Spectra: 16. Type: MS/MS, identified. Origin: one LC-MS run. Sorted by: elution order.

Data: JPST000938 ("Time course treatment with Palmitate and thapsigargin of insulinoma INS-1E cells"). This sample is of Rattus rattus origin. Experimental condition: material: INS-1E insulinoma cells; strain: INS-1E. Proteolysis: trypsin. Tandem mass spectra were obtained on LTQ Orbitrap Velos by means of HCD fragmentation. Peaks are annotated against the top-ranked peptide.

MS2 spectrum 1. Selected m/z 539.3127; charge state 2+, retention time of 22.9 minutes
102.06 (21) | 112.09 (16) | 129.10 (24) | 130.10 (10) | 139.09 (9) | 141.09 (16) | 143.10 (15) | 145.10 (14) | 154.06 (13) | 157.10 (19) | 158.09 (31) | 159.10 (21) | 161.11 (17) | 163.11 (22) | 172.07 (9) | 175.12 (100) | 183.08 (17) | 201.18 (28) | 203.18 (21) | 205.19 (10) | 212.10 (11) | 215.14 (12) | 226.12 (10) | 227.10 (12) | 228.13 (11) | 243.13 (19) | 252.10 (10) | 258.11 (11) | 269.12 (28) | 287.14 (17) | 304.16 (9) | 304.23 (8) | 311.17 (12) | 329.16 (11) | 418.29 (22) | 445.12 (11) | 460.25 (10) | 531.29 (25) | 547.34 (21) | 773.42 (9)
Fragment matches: 175.12 = y_1, 304.16 = y_2, 460.25 = y_4, 531.29 = y_5, 418.29 = b_1, 547.34 = b_2, 158.09 = y_1-17, 287.14 = y_2-17, 228.13 = int. AGV, 258.11 = int. EAG, 102.06 = E immonium, 112.09 = R-17 immonium
Proposed peptide: (itraq8)-LEAGVER
Certainty: firm, 99%
Mods: an iTRAQ 8-plex tag on the N-terminus
Precursor error: -2.3 ppm
Cleavages seen: 5 of 6
Precursor neutral mass: 1076.611 Da

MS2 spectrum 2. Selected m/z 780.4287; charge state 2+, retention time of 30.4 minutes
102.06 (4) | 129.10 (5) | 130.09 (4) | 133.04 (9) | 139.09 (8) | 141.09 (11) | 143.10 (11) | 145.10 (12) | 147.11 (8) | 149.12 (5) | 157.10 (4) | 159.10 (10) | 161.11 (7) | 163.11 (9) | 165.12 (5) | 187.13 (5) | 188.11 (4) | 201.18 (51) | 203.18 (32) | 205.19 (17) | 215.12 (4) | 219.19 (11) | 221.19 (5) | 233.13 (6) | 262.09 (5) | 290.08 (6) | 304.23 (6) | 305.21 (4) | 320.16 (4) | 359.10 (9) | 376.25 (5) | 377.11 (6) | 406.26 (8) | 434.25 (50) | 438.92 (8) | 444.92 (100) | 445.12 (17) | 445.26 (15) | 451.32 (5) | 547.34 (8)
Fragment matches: 451.32 = y_1, 434.25 = b_1, 547.34 = b_2, 406.26 = a_1, 102.06 = E immonium, 133.04 = C(cam) immonium, 305.21 = intact tag
Proposed peptide: (itraq8)-EIC(cam)ESVSK(itraq8)
Certainty: good, 90%
Mods: an iTRAQ 8-plex tag on the N-terminus, carbamidomethylation on C3 and an iTRAQ 8-plex tag on K8
Precursor error: -3.7 ppm
Cleavages seen: 3 of 7
Precursor neutral mass: 1558.843 Da

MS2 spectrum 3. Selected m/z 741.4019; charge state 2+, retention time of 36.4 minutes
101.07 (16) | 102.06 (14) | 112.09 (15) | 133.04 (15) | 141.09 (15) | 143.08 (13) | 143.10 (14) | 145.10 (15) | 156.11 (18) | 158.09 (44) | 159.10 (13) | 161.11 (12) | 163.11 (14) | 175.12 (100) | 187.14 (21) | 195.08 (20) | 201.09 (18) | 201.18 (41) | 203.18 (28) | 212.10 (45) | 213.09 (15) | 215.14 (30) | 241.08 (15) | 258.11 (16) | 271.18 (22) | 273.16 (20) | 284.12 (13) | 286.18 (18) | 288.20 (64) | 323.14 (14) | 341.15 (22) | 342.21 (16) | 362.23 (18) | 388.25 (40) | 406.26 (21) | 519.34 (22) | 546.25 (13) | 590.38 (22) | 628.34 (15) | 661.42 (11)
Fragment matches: 175.12 = y_1, 288.20 = y_2, 406.26 = b_1, 519.34 = b_2, 590.38 = b_3, 661.42 = b_4, 158.09 = y_1-17, 271.18 = y_2-17, 628.34 = y_5-64, 101.07 = Q immonium, 102.06 = E immonium, 112.09 = R-17 immonium
Proposed peptide: (itraq8)-TLAAEM(ox)QELR
Certainty: firm, 99%
Mods: an iTRAQ 8-plex tag on the N-terminus and oxidation on M6
Precursor error: +2.0 ppm
Cleavages seen: 6 of 9
Precursor neutral mass: 1480.789 Da

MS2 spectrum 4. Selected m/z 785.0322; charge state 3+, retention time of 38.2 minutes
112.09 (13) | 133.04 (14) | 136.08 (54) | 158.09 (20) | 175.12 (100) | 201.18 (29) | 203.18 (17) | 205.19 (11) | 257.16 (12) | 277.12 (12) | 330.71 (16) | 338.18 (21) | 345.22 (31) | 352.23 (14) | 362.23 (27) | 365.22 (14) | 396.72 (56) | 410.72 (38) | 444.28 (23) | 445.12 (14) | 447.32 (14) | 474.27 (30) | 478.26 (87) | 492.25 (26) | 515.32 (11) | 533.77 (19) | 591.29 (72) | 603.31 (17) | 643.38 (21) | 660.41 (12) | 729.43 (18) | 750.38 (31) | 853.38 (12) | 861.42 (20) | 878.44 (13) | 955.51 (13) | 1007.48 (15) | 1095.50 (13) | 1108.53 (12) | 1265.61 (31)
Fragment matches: 175.12 = y_1, 345.22 = y_3, 474.27 = y_4, 603.31 = y_5, 750.38 = y_6, 878.44 = y_7, 1007.48 = y_8, 1108.53 = y_9, 660.41 = b_3, 330.71 = b_3(2+), 410.72 = b_4(2+), 492.25 = b_5(2+), 158.09 = y_1-17, 257.16 = y_2-17, 861.42 = y_7-17, 515.32 = b_2-17, 643.38 = b_3-17, 277.12 = int. FE, 112.09 = R-17 immonium, 133.04 = C(cam) immonium, 136.08 = Y immonium
Proposed peptide: (itraq8)-RAQC(cam)YM(ox)DTEQFEEAVR
Certainty: firm, 99%
Mods: an iTRAQ 8-plex tag on the N-terminus, carbamidomethylation on C4 and oxidation on M6
Precursor error: -1.4 ppm
Cleavages seen: 11 of 15
From protein: DnaJ homolog subfamily C member 7 (Dnajc7, A0A0G2K435)
Position in protein: 419-434
Precursor neutral mass: 2352.075 Da

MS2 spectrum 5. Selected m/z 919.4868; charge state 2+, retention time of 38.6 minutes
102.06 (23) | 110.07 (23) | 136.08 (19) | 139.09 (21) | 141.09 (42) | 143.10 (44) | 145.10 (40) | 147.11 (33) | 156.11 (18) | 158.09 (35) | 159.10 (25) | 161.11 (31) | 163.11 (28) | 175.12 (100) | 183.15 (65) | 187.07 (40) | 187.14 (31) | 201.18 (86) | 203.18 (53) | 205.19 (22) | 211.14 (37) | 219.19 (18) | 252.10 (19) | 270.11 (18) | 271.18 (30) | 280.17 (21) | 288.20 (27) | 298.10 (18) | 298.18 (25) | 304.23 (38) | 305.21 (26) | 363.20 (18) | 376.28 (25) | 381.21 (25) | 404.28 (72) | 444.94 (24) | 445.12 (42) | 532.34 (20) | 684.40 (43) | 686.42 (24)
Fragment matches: 175.12 = y_1, 288.20 = y_2, 686.42 = y_6, 404.28 = b_1, 532.34 = b_2, 158.09 = y_1-17, 271.18 = y_2-17, 376.28 = a_1, 280.17 = int. PLS-18, 298.18 = int. PLS, 102.06 = E immonium, 305.21 = intact tag
Proposed peptide: (itraq8)-VQTGEEGM(ox)PLSTIR
Certainty: good, 90%
Mods: an iTRAQ 8-plex tag on the N-terminus and oxidation on M8
Precursor error: +1.8 ppm
Cleavages seen: 5 of 13
From protein: cyclin-dependent kinase (Cdk6, A6K295)
Position in protein: 47-60
Precursor neutral mass: 1836.959 Da

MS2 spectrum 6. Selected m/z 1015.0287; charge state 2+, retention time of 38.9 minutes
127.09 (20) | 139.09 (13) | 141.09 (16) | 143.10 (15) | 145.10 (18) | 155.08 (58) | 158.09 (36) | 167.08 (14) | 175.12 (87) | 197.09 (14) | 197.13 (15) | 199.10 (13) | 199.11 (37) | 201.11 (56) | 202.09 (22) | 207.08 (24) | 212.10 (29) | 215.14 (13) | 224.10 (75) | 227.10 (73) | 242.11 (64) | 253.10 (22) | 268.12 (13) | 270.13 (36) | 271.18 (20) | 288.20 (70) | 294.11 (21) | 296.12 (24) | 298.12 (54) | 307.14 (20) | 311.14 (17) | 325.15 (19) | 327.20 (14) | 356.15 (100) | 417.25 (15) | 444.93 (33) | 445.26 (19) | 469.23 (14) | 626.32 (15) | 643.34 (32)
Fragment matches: 175.12 = y_1, 288.20 = y_2, 417.25 = y_3, 643.34 = y_5, 158.09 = y_1-17, 271.18 = y_2-17, 626.32 = y_5-17, 224.10 = int. PGS-18, 242.11 = int. PGS, 356.15 = int. PEE, 469.23 = int. IPEE
Proposed peptide: (itraq8)-PNPGSTSSPGSIPEEIR
Certainty: good, 90%
Mods: an iTRAQ 8-plex tag on the N-terminus
Precursor error: -0.1 ppm
Cleavages seen: 4 of 16
From protein: Src kinase-associated phosphoprotein 2 (Skap2, Q920G0)
Position in protein: 2-18
Precursor neutral mass: 2028.043 Da

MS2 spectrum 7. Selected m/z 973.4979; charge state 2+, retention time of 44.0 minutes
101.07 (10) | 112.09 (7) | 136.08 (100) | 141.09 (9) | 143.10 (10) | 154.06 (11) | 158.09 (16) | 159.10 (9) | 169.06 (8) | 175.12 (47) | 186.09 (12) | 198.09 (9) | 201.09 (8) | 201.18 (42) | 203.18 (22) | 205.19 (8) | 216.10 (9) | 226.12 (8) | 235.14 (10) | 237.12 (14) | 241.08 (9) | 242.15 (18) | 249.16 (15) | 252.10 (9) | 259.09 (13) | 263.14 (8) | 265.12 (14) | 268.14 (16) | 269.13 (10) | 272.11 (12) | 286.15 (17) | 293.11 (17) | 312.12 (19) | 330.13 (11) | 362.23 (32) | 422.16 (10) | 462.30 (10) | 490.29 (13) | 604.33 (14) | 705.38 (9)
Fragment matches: 175.12 = y_1, 362.23 = b_1, 490.29 = b_2, 604.33 = b_3, 705.38 = b_4, 158.09 = y_1-17, 286.15 = y_2-17, 462.30 = a_2, 198.09 = int. NT-18, 201.09 = int. EA, 216.10 = int. NT, 235.14 = int. VY-28, 237.12 = int. TY-28, 241.08 = int. EE-18, 242.15 = int. IQ, 259.09 = int. EE, 263.14 = int. VY, 265.12 = int. TY, 293.11 = int. YE, 312.12 = int. EEA-18, 330.13 = int. EEA, 422.16 = int. YEE, 101.07 = Q immonium, 112.09 = R-17 immonium, 136.08 = Y immonium
Proposed peptide: (itraq8)-GQNTYEEAAVYIQR
Certainty: good, 90%
Mods: an iTRAQ 8-plex tag on the N-terminus
Precursor error: -1.8 ppm
Cleavages seen: 5 of 13
From protein: Guanine nucleotide-binding protein G(z) subunit alpha (Gnaz, P19627)
Position in protein: 293-306
Precursor neutral mass: 1944.981 Da

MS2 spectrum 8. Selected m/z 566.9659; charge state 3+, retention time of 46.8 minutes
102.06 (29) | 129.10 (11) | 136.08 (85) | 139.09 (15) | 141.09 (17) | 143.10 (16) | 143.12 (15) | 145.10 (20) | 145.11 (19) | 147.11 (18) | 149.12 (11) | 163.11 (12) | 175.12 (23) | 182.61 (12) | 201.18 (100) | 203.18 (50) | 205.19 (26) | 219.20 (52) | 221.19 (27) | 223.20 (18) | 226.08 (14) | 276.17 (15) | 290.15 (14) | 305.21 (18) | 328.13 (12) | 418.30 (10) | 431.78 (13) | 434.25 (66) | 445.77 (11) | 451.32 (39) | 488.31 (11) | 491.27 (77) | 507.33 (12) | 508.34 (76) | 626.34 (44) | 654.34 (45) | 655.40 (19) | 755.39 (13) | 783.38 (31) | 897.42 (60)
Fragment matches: 451.32 = y_1, 508.34 = y_2, 655.40 = y_3, 434.25 = b_1, 491.27 = b_2, 654.34 = b_3, 783.38 = b_4, 897.42 = b_5, 626.34 = a_3, 755.39 = a_4, 102.06 = E immonium, 136.08 = Y immonium, 305.21 = intact tag
Proposed peptide: (itraq8)-EGYENFFGK(itraq8)
Certainty: firm, 99%
Mods: an iTRAQ 8-plex tag on the N-terminus and an iTRAQ 8-plex tag on K9
Precursor error: -6.8 ppm
Cleavages seen: 8 of 8
From protein: 5'-nucleotidase (Nt5c3a, A6K120)
Position in protein: 178-186
Precursor neutral mass: 1697.876 Da

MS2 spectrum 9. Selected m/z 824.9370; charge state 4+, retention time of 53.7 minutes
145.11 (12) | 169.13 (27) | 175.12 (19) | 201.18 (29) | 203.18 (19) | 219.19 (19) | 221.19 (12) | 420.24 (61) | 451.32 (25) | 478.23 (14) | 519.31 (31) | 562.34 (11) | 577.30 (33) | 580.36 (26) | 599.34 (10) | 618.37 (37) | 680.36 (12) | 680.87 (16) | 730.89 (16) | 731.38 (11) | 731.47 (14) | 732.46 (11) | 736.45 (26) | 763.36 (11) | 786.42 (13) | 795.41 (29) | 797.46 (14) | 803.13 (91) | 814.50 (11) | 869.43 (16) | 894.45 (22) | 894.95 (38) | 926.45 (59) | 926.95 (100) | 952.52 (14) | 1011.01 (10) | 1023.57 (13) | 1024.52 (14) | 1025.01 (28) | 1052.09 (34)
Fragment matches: 451.32 = y_1, 580.36 = y_2, 736.45 = y_4, 952.52 = y_6, 1023.57 = y_7, 680.36 = b_9(2+), 730.89 = b_10(2+), 795.41 = b_11(2+), 926.45 = b_13(2+), 1024.52 = b_15(2+), 562.34 = y_2-18, 786.42 = b_11-18(2+), 680.87 = b_9(2+) 13C, 926.95 = b_13(2+) 13C, 1025.01 = b_15(2+) 13C
Proposed peptide: (itraq8)-ARIPFYGSYTEM(ox)DPVIIASEGVEK(itraq8)
Certainty: good, 90%
Mods: an iTRAQ 8-plex tag on the N-terminus, oxidation on M12 and an iTRAQ 8-plex tag on K24
Precursor error: -2.2 ppm
Cleavages seen: 10 of 23
From protein: Signal recognition particle subunit SRP54 (Srp54, Q6AYB5)
Position in protein: 155-178
Precursor neutral mass: 3295.719 Da

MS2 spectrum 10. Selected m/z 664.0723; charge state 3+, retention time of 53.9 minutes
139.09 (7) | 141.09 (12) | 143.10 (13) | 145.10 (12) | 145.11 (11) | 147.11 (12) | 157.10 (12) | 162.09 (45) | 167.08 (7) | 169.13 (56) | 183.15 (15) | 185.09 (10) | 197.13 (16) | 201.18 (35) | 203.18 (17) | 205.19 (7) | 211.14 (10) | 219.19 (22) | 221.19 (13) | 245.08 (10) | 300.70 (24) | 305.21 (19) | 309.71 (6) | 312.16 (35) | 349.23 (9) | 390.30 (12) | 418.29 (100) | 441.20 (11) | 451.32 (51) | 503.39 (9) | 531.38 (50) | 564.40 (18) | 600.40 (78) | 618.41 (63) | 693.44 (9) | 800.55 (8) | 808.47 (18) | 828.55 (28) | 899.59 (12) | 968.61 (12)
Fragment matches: 451.32 = y_1, 564.40 = y_2, 693.44 = y_3, 808.47 = y_4, 418.29 = b_1, 531.38 = b_2, 618.41 = b_3, 828.55 = b_5, 899.59 = b_6, 600.40 = b_3-18, 968.61 = b_7-18, 390.30 = a_1, 503.39 = a_2, 800.55 = a_5, 157.10 = int. SP-28, 167.08 = int. SP-18, 169.13 = int. PV-28, 183.15 = int. PL-28, 185.09 = int. SP, 197.13 = int. PV, 211.14 = int. PL, 245.08 = int. DE, 312.16 = int. PVD, 441.20 = int. PVDE, 305.21 = intact tag
Proposed peptide: (itraq8)-LISPLASPVDEIK(itraq8)
Certainty: firm, 99%
Mods: an iTRAQ 8-plex tag on the N-terminus and an iTRAQ 8-plex tag on K13
Precursor error: -1.0 ppm
Cleavages seen: 9 of 12
From protein: AT hook containing transcription factor 1 (Ahctf1, A0A0G2K160)
Position in protein: 2265-2277
Precursor neutral mass: 1989.195 Da

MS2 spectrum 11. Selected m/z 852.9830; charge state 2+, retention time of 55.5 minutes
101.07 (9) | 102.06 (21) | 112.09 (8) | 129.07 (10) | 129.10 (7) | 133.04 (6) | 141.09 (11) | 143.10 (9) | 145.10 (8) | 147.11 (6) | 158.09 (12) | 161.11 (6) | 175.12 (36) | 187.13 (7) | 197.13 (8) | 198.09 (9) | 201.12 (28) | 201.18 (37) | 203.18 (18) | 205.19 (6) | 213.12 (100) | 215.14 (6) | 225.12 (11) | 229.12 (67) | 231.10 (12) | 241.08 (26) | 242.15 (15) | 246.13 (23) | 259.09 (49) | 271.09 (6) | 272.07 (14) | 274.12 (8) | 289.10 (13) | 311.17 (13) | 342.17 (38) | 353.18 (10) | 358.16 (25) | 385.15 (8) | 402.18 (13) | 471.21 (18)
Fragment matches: 175.12 = y_1, 213.12 = b_2, 342.17 = b_3, 471.21 = b_4, 158.09 = y_1-17, 358.16 = int. VEE, 402.18 = int. LQC(cam), 101.07 = Q immonium, 102.06 = E immonium, 112.09 = R-17 immonium, 133.04 = C(cam) immonium
Proposed peptide: (ac)-AVEELQC(cam)IIK(itraq8)R
Certainty: good, 90%
Mods: acetylation on the N-terminus, carbamidomethylation on C7 and an iTRAQ 8-plex tag on K10
Precursor error: -1.9 ppm
Cleavages seen: 4 of 10
From protein: FKBP-associated protein, isoform CRA_a (Glmn, A6KPI8)
Position in protein: 2-12
Precursor neutral mass: 1703.951 Da

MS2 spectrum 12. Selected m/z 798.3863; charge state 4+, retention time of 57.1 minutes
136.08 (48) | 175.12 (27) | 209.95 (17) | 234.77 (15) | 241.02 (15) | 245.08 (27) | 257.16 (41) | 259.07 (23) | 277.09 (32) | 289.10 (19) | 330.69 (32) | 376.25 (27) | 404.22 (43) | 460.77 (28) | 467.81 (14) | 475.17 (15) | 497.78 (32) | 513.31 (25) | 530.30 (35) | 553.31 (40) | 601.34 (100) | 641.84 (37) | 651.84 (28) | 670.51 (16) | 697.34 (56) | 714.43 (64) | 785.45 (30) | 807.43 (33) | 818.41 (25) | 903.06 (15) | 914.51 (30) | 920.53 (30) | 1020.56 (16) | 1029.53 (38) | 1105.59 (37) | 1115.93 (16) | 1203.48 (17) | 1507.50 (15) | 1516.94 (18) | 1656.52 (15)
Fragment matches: 175.12 = y_1, 530.30 = y_4, 601.34 = y_5, 714.43 = y_6, 785.45 = y_7, 914.51 = y_8, 1029.53 = y_9, 376.25 = b_1, 513.31 = b_2, 257.16 = b_2(2+), 330.69 = b_3(2+), 807.43 = b_4, 404.22 = b_4(2+), 920.53 = b_5, 460.77 = b_5(2+), 1105.59 = b_7, 553.31 = b_7(2+), 697.34 = b_9(2+), 818.41 = b_11(2+), 245.08 = int. DE, 259.07 = int. EM(ox)-18, 277.09 = int. EM(ox), 289.10 = int. QC(cam), 136.08 = Y immonium
Proposed peptide: (itraq8)-AHFFLGQC(cam)QLEM(ox)ESYDEAIANLQR
Certainty: firm, 99%
Mods: an iTRAQ 8-plex tag on the N-terminus, carbamidomethylation on C8 and oxidation on M12
Precursor error: -0.2 ppm
Cleavages seen: 15 of 23
From protein: E3 ubiquitin-protein ligase CHIP (Stub1, A6HD62)
Position in protein: 97-120
Precursor neutral mass: 3189.516 Da

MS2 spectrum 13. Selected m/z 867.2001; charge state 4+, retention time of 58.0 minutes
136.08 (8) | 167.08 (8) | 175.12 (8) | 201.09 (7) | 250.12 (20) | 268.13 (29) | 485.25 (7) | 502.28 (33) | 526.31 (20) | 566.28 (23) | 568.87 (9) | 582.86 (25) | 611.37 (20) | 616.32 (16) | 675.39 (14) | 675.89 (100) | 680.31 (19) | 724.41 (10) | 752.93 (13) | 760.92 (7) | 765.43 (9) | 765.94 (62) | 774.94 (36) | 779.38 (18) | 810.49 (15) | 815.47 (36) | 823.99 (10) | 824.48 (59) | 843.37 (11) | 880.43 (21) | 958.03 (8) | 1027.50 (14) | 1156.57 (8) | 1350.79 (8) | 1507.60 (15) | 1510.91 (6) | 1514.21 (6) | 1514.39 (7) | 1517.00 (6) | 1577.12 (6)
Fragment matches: 175.12 = y_1, 566.28 = y_4, 680.31 = y_5, 843.37 = y_6, 526.31 = b_4(2+), 582.86 = b_5(2+), 611.37 = b_6(2+), 1350.79 = b_7, 675.89 = b_7(2+), 724.41 = b_8(2+), 774.94 = b_9(2+), 824.48 = b_10(2+), 502.28 = y_4-64, 616.32 = y_5-64, 779.38 = y_6-64, 880.43 = y_7-64, 1027.50 = y_8-64, 765.94 = b_9-18(2+), 815.47 = b_10-18(2+), 958.03 = b_13-18(2+), 201.09 = int. AE, 136.08 = Y immonium
Proposed peptide: (itraq8)-EK(itraq8)NAIGEPTVPSTLAEEFTYNPFM(ox)R
Certainty: good, 90%
Mods: an iTRAQ 8-plex tag on the N-terminus, an iTRAQ 8-plex tag on K2 and oxidation on M24
Precursor error: -1.0 ppm
Cleavages seen: 11 of 24
From protein: Hydroxyacylglutathione hydrolase, mitochondrial (Hagh, O35952)
Position in protein: 251-275
Precursor neutral mass: 3464.771 Da

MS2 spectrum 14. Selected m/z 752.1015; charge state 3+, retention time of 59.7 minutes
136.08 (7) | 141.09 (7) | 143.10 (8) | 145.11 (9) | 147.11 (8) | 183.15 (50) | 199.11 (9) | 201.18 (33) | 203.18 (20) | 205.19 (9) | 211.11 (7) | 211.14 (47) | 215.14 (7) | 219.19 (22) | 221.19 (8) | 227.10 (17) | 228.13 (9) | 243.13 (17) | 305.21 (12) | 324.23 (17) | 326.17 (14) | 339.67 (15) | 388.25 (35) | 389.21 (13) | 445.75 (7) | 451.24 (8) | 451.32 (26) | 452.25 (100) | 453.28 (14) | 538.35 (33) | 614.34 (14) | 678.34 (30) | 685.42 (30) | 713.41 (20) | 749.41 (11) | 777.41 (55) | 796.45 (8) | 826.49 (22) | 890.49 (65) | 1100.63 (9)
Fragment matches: 451.32 = y_1, 538.35 = y_2, 685.42 = y_3, 452.25 = b_1, 678.34 = b_3, 777.41 = b_4, 890.49 = b_5, 1100.63 = b_7, 796.45 = y_4-17, 614.34 = b_3-64, 713.41 = b_4-64, 826.49 = b_5-64, 749.41 = a_4, 183.15 = int. IP-28, 199.11 = int. PE-28, 211.14 = int. IP, 215.14 = int. LE-28, 227.10 = int. PE, 228.13 = int. VQ, 243.13 = int. LE, 324.23 = int. IPI, 326.17 = int. PEV, 305.21 = intact tag
Proposed peptide: (itraq8)-M(ox)PEVIPILEVQFSK(itraq8)
Certainty: firm, 99%
Mods: an iTRAQ 8-plex tag on the N-terminus, oxidation on M1 and an iTRAQ 8-plex tag on K14
Precursor error: -3.4 ppm
Cleavages seen: 8 of 13
From protein: Synaptosomal-associated protein 47 (Snap47, Q6P6S0)
Position in protein: 287-300
Precursor neutral mass: 2253.283 Da

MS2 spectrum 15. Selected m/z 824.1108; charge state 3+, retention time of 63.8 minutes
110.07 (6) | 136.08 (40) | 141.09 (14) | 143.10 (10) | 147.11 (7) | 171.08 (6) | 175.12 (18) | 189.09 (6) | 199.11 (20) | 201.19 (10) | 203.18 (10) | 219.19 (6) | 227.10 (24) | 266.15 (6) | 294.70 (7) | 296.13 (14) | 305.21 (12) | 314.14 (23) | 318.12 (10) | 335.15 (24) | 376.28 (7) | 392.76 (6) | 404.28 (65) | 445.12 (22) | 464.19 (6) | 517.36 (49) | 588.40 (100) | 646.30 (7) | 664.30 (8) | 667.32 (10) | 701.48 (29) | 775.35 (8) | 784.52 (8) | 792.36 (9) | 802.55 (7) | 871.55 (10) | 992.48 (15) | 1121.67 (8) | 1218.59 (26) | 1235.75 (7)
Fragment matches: 175.12 = y_1, 335.15 = y_2, 464.19 = y_3, 664.30 = y_5, 792.36 = y_6, 992.48 = y_8, 1218.59 = y_10, 404.28 = b_1, 517.36 = b_2, 588.40 = b_3, 701.48 = b_4, 802.55 = b_5, 318.12 = y_2-17, 646.30 = y_5-18, 775.35 = y_6-17, 784.52 = b_5-18, 871.55 = b_6-18, 1121.67 = b_8-18, 376.28 = a_1, 171.08 = int. TS-18, 189.09 = int. TS, 199.11 = int. PE-28, 227.10 = int. PE, 296.13 = int. PES-18, 314.14 = int. PES, 136.08 = Y immonium, 305.21 = intact tag
Proposed peptide: (itraq8)-VLAITSYSIPESIQSLEC(cam)R
Certainty: firm, 99%
Mods: an iTRAQ 8-plex tag on the N-terminus and carbamidomethylation on C18
Precursor error: +0.6 ppm
Cleavages seen: 12 of 18
From protein: CMP-N-acetylneuraminate-beta-galactosamide-alpha-2,3-sialyltransferase 4 (St3gal4, P61131)
Position in protein: 100-118
Precursor neutral mass: 2469.311 Da

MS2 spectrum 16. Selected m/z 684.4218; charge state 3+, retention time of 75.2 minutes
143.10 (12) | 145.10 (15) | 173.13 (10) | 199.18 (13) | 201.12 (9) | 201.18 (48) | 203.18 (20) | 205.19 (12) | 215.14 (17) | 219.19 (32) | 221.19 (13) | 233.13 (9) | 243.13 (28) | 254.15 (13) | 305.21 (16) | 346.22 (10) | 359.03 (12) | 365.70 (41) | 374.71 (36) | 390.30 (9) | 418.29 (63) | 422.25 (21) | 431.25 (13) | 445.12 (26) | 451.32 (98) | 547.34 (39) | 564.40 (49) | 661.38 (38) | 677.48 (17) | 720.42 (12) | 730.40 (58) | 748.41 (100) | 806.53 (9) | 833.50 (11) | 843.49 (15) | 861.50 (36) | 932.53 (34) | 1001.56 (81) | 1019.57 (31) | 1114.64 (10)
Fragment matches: 451.32 = y_1, 564.40 = y_2, 677.48 = y_3, 806.53 = y_4, 418.29 = b_1, 547.34 = b_2, 661.38 = b_3, 748.41 = b_4, 861.50 = b_5, 932.53 = b_6, 1019.57 = b_7, 730.40 = b_4-18, 843.49 = b_5-18, 1001.56 = b_7-18, 1114.64 = b_8-18, 390.30 = a_1, 720.42 = a_4, 833.50 = a_5, 173.13 = int. SL-28, 201.12 = int. SL, 215.14 = int. LE-28, 243.13 = int. LE, 305.21 = intact tag
Proposed peptide: (itraq8)-IENSLASLLELLK(itraq8)
Certainty: firm, 99%
Mods: an iTRAQ 8-plex tag on the N-terminus and an iTRAQ 8-plex tag on K13
Precursor error: -3.1 ppm
Cleavages seen: 11 of 12
From protein: N-alpha-acetyltransferase 25, NatB auxiliary subunit (Naa25, Q6QI44)
Position in protein: 801-813
Precursor neutral mass: 2050.244 Da